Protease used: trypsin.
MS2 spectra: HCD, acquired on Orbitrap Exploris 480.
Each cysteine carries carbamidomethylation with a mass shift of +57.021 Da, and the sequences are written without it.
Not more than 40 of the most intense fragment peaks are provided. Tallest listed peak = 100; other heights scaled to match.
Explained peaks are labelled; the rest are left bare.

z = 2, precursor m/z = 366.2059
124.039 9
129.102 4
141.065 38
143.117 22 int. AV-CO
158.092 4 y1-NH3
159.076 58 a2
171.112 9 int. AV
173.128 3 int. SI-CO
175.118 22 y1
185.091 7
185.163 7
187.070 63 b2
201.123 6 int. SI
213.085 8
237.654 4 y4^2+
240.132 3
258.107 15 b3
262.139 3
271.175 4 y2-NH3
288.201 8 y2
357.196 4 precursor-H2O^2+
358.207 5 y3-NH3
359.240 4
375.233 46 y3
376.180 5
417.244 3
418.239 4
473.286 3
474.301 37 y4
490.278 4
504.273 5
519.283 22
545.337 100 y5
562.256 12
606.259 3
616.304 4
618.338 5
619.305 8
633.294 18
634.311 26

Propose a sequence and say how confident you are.
#1 GEAVSIR (0.98)

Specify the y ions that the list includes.
y1, y2, y3, y4 and y5.

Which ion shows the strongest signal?
m/z 545.337 corresponds to y5, i.e. the last 5 residues (AVSIR), charge 1+.

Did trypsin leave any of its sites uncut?
Count: 0.

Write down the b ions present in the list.
b2 and b3.